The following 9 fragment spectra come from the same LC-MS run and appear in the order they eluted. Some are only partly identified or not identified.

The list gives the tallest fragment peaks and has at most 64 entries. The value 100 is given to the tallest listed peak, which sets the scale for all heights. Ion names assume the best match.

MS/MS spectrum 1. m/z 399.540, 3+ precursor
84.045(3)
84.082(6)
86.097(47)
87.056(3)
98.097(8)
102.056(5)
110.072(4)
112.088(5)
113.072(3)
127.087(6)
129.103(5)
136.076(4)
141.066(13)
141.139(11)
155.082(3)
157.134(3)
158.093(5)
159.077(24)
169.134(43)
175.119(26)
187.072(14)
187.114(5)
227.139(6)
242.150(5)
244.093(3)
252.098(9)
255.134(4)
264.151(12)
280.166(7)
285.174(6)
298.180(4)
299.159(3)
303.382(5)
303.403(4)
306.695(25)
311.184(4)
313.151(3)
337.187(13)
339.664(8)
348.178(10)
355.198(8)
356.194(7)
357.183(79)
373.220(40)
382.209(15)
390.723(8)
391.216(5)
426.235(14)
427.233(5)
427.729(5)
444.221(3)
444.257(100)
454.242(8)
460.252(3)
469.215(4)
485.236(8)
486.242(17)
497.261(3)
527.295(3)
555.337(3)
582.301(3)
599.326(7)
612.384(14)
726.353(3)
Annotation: 175.119 (y1 +R) | 460.252 (y4 +GLD) | 299.159 (y5²⁺ +H) | 726.353 (y6 +E) | 187.072 (b2 +DA) | 158.093 (y1-NH3) | 497.261 (y8-NH3²⁺) | 159.077 (a2) | 84.045 (imm. E-H2O) | 86.097 (imm. L/I) | 102.056 (imm. E) | 110.072 (imm. H) | 112.088 (imm. R-NH3)
Sequence: DAIK[+43.0058]EHGLDR
Chance of being right: 25%
Next best: another sequence or form, probability 75%
Observed mass: 1195.598 Da

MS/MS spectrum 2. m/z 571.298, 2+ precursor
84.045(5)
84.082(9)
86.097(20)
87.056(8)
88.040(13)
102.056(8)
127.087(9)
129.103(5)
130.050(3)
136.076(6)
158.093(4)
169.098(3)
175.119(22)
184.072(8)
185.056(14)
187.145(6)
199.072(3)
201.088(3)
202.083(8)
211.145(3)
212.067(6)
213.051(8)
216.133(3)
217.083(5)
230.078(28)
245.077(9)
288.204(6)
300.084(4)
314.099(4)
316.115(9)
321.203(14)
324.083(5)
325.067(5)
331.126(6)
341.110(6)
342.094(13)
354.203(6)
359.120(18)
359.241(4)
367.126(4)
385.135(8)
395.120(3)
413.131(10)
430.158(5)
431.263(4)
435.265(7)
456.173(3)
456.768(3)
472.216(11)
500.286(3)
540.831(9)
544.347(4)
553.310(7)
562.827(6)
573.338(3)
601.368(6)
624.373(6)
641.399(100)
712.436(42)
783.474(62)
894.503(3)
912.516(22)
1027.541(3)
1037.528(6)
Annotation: 175.119 (y1 +R) | 288.204 (y2 +L) | 431.263 (y3 +E[+14.0157]) | 544.347 (y4 +L) | 641.399 (y5 +P) | 321.203 (y5²⁺) | 712.436 (y6 +A) | 783.474 (y7 +A) | 912.516 (y8 +E) | 1027.541 (y9 +D) | 230.078 (b2 +ND) | 359.120 (b3 +E) | 430.158 (b4 +A) | 158.093 (y1-NH3) | 624.373 (y5-NH3) | 894.503 (y8-H2O) | 212.067 (b2-H2O) | 213.051 (b2-NH3) | 341.110 (b3-H2O) | 342.094 (b3-NH3) | 413.131 (b4-NH3) | 87.056 (a1) | 202.083 (a2) | 331.126 (a3) | 169.098 (int. AP) | 201.088 (int. EA) | 211.145 (int. PL) | 217.083 (int. DE-CO) | 245.077 (int. DE) | 316.115 (int. DEA) | 354.203 (int. PLE[+14.0157]) | 84.045 (imm. E-H2O) | 86.097 (imm. L/I) | 88.040 (imm. D) | 102.056 (imm. E)
Sequence: NDEAAPLE[+14.0157]LR
Chance of being right: 90%
Elemental formula: C48H80N14O18
Observed mass: 1140.581 Da

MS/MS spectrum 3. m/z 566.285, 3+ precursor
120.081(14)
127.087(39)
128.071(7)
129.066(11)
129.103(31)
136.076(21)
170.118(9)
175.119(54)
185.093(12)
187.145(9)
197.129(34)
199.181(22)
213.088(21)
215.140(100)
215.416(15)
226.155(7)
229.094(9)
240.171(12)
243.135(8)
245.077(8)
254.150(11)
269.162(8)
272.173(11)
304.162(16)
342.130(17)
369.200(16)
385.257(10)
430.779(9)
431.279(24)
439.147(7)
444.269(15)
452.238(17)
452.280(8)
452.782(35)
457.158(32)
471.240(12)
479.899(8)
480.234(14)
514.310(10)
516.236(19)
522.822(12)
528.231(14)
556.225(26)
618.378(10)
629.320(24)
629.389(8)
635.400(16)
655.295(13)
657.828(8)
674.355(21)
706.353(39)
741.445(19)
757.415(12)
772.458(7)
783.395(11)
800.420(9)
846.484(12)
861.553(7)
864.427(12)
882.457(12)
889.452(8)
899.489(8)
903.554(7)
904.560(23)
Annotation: 175.119 (y1 +R) | 369.200 (y3 +GH) | 516.236 (y4 +M[+15.9949]) | 629.320 (y5 +I) | 800.420 (y6 +K[+43.0058]) | 899.489 (y7 +V) | 243.135 (b2 +EI) | 452.238 (y4-CH4SO) | 783.395 (y6-NH3) | 882.457 (y7-NH3) | 215.140 (a2) | 342.130 (int. PDE) | 457.158 (int. PDED) | 556.225 (int. PDEDV) | 655.295 (int. PDEDVV)
Sequence: EIPDEDVVK[+43.0058]IM[+15.9949]GHR
Chance of being right: 75%
Next best: [+43.0058]-EIPDEDVVKIM[+15.9949]GHR, probability 10%; another sequence or form, probability 15%
Observed mass: 1695.833 Da

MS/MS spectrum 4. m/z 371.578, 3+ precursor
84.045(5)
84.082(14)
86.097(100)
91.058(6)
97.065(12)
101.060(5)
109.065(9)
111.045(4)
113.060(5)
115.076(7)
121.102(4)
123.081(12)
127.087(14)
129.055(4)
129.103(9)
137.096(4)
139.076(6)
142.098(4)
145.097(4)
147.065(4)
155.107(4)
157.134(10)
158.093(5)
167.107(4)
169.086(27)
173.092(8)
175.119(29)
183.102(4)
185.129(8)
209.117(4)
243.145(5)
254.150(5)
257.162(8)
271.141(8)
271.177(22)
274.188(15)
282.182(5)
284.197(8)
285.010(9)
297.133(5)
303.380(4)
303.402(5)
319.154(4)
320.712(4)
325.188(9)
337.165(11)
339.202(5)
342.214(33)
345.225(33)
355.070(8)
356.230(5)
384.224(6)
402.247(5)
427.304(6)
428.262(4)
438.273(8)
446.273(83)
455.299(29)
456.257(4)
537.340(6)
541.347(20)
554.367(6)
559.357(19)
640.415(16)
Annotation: 175.119 (y1 +R) | 274.188 (y2 +V) | 345.225 (y3 +A) | 446.273 (y4 +T) | 559.357 (y5 +L) | 271.177 (b2 +VK[+43.0058]) | 342.214 (b3 +A) | 455.299 (b4 +L) | 554.367 (b5 +V) | 158.093 (y1-NH3) | 257.162 (y2-NH3) | 428.262 (y4-H2O) | 541.347 (y5-H2O) | 640.415 (y6-H2O) | 320.712 (y6-H2O²⁺) | 254.150 (b2-NH3) | 127.087 (b2-H2O²⁺) | 325.188 (b3-NH3) | 438.273 (b4-NH3) | 537.340 (b5-NH3) | 427.304 (a4) | 145.097 (int. TA-CO) | 157.134 (int. AL-CO) | 173.092 (int. TA) | 185.129 (int. AL) | 243.145 (int. K[+43.0058]A) | 284.197 (int. ALV) | 356.230 (int. K[+43.0058]AL) | 86.097 (imm. L/I)
Sequence: VK[+43.0058]ALVLTAVR
Chance of being right: 75%
Next best: [+43.0058]-VKALVLTAVR, probability 15%
Protein match: Small ribosomal subunit protein eS1 (rps3ae, Q6LZG0)
Observed mass: 1111.712 Da

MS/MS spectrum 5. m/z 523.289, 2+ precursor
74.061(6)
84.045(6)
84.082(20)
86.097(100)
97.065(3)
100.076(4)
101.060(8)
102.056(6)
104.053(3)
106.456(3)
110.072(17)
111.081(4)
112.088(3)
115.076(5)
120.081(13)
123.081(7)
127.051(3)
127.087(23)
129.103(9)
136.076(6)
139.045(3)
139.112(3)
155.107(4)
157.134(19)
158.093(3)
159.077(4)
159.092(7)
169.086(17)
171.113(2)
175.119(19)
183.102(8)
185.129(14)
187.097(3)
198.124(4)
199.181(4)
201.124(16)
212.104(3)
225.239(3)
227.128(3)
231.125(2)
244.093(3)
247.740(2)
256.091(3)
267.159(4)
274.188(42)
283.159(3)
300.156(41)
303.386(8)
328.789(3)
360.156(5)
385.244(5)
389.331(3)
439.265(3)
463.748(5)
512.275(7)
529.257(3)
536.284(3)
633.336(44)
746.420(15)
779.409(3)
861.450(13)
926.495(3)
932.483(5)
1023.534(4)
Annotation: 175.119 (y1 +R) | 274.188 (y2 +V) | 536.284 (y4 +FD) | 633.336 (y5 +P) | 746.420 (y6 +I) | 861.450 (y7 +D) | 932.483 (y8 +A) | 185.129 (b2 +IA) | 300.156 (b3 +D) | 158.093 (y1-NH3) | 157.134 (a2) | 360.156 (int. PFD) | 86.097 (imm. L/I) | 112.088 (imm. R-NH3) | 120.081 (imm. F)
Sequence: IADIPFDVR
Chance of being right: 99%
Elemental formula: C48H76N12O14
Protein match: Uncharacterized protein (MMJJ_04990, A0A2L1CAL5)
Observed mass: 1044.563 Da

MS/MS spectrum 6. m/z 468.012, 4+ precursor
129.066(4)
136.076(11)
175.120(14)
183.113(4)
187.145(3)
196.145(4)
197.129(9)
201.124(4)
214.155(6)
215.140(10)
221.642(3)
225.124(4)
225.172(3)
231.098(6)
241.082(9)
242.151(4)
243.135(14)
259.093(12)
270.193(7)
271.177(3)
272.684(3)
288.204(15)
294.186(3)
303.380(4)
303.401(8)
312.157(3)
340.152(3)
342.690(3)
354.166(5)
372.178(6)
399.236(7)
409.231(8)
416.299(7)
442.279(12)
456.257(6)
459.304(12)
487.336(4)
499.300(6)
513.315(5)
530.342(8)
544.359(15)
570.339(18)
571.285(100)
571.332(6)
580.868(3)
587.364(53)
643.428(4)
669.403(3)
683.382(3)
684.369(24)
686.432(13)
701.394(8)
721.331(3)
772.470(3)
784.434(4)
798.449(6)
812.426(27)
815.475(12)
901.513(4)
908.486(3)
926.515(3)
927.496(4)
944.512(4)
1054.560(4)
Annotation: 175.120 (y1 +R) | 288.204 (y2 +L) | 459.304 (y3 +K[+43.0058]) | 530.342 (y4 +A) | 587.364 (y5 +G) | 294.186 (y5²⁺) | 686.432 (y6 +V) | 815.475 (y7 +E) | 944.512 (y8 +E) | 270.193 (b2 +RL) | 399.236 (b3 +E) | 456.257 (b4 +G) | 571.285 (b5 +D) | 684.369 (b6 +L) | 342.690 (b6²⁺) | 812.426 (b7 +Q) | 1054.560 (b9 +IE) | 271.177 (y2-NH3) | 442.279 (y3-NH3) | 221.642 (y3-NH3²⁺) | 513.315 (y4-NH3) | 570.339 (y5-NH3) | 669.403 (y6-NH3) | 798.449 (y7-NH3) | 926.515 (y8-H2O) | 927.496 (y8-NH3) | 908.486 (b8-NH3) | 784.434 (a7) | 129.066 (int. GA) | 214.155 (int. LQ-CO) | 215.140 (int. LE-CO) | 225.124 (int. LE-H2O) | 231.098 (int. EE-CO) | 241.082 (int. EE-H2O) | 242.151 (int. LQ) | 243.135 (int. LE) | 259.093 (int. EE) | 354.166 (int. IEE-H2O) | 372.178 (int. IEE)
Sequence: RLEGDLQIEEVGAK[+43.0058]LR
Chance of being right: 90%
Elemental formula: C79H137N25O27
Protein match: Ketol-acid reductoisomerase (NADP(+)) (ilvC, Q6LZH4)
Observed mass: 1868.019 Da

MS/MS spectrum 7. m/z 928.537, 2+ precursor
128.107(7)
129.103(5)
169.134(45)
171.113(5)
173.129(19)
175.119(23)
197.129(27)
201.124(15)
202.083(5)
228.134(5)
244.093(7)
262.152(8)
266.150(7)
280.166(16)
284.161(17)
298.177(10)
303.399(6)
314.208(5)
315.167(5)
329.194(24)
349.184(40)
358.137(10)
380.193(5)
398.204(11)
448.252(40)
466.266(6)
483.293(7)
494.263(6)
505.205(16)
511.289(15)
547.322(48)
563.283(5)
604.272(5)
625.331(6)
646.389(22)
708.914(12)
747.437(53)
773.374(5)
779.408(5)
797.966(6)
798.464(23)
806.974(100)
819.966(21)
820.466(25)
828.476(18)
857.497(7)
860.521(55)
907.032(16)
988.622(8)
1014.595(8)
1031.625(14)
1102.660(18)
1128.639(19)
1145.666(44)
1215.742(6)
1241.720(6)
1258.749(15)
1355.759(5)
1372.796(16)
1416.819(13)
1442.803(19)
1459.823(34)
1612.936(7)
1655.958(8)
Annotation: 175.119 (y1 +R) | 262.152 (y2 +S) | 349.184 (y3 +S) | 448.252 (y4 +V) | 547.322 (y5 +V) | 646.389 (y6 +V) | 747.437 (y7 +T) | 860.521 (y8 +L) | 1031.625 (y9 +K[+43.0058]) | 1145.666 (y10 +N) | 1258.749 (y11 +L) | 1372.796 (y12 +N) | 1459.823 (y13 +S) | 1655.958 (y15 +PV) | 828.476 (y15²⁺) | 201.124 (b2 +VT) | 298.177 (b3 +P) | 797.966 (b15²⁺) | 1014.595 (y9-NH3) | 1128.639 (y10-NH3) | 1241.720 (y11-NH3) | 1355.759 (y12-NH3) | 1442.803 (y13-NH3) | 819.966 (y15-NH3²⁺) | 280.166 (b3-H2O) | 466.266 (b5-H2O) | 173.129 (a2) | 169.134 (int. PV-CO) | 197.129 (int. PV) | 202.083 (int. SN) | 228.134 (int. NL) | 266.150 (int. PVS-H2O) | 284.161 (int. PVS) | 314.208 (int. LTV) | 315.167 (int. SNL) | 398.204 (int. PVSN) | 511.289 (int. PVSNL) | 625.331 (int. PVSNLN) | 820.466 (y15-NH3²⁺ M+1)
Sequence: VTPVSNLNK[+43.0058]LTVVVSSR
Chance of being right: 90%
Elemental formula: C80H142N24O26
Observed mass: 1855.059 Da

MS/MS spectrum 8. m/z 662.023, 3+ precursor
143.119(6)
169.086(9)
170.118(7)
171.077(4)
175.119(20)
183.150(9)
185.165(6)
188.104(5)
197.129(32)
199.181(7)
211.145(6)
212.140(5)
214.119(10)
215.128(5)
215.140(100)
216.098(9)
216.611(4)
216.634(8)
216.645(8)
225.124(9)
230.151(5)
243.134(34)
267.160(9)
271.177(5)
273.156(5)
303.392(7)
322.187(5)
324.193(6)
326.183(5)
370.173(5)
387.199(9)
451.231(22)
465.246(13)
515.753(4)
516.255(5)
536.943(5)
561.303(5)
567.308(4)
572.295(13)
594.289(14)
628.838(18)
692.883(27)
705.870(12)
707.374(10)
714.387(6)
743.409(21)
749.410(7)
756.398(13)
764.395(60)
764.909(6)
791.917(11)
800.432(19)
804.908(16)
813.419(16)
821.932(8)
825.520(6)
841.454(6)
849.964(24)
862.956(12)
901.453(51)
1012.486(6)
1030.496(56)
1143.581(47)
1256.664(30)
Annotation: 175.119 (y1 +R) | 322.187 (y2 +F) | 451.231 (y3 +E) | 714.387 (y11²⁺) | 764.909 (y12²⁺ +T) | 821.932 (y13²⁺ +N) | 243.134 (b2 +EI) | 705.870 (y11-NH3²⁺) | 756.398 (y12-NH3²⁺) | 813.419 (y13-NH3²⁺) | 862.956 (y14-NH3²⁺) | 225.124 (b2-H2O) | 324.193 (b3-H2O) | 215.140 (a2)
Sequence: EIVNTKLIEH[+57.0215]GLEEFR
Chance of being right: 20%
Next best: EIVNTKLIEHGLE[+57.0215]EFR, probability 5%; EIVNTKLIE[+57.0215]HGLEEFR, probability 5%; another sequence or form, probability 70%
Observed mass: 1983.047 Da

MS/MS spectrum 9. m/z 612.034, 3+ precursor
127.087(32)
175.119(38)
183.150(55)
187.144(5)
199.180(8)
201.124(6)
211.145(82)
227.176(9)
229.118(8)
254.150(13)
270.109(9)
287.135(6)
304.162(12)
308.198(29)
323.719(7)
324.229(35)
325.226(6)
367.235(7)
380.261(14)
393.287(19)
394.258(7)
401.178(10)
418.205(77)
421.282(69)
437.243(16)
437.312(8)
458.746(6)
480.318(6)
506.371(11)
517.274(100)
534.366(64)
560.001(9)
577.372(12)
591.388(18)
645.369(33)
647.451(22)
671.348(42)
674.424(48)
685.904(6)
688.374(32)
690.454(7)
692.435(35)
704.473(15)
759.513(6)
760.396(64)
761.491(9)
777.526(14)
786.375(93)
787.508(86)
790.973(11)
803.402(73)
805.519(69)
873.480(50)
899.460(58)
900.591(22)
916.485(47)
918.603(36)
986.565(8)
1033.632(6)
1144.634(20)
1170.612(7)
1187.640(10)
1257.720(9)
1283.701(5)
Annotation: 175.119 (y1 +R) | 304.162 (y2 +E) | 418.205 (y3 +N) | 517.274 (y4 +V) | 688.374 (y5 +K[+43.0058]) | 803.402 (y6 +D) | 916.485 (y7 +L) | 458.746 (y7²⁺) | 1187.640 (y10 +GTI) | 211.145 (b2 +IP) | 308.198 (b3 +P) | 421.282 (b4 +L) | 534.366 (b5 +I) | 647.451 (b6 +L) | 704.473 (b7 +G) | 805.519 (b8 +T) | 918.603 (b9 +I) | 287.135 (y2-NH3) | 401.178 (y3-NH3) | 671.348 (y5-NH3) | 786.375 (y6-NH3) | 899.460 (y7-NH3) | 1170.612 (y10-NH3) | 1283.701 (y11-NH3) | 787.508 (b8-H2O) | 900.591 (b9-H2O) | 183.150 (a2) | 393.287 (a4) | 506.371 (a5) | 777.526 (a8) | 199.180 (int. LI-CO) | 201.124 (int. LD-CO) | 227.176 (int. LI) | 229.118 (int. LD) | 324.229 (int. PLI) | 437.312 (int. PLIL) | 591.388 (int. PPLILG)
Sequence: IPPLILGTILDK[+43.0058]VNER
Chance of being right: 85%
Next best: PIPLILGTILDK[+43.0058]VNER, probability 5%
Elemental formula: C83H144N22O24
Protein match: Proteasome-activating nucleotidase (pan, Q6LWR0)
Observed mass: 1833.080 Da

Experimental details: The biological material was derived from Methanococcus maripaludis. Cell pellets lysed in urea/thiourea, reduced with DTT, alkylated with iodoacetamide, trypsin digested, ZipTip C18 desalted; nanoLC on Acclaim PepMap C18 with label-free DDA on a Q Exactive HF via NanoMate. Proteolytic enzyme: trypsin. For these spectra the fragmentation method was HCD.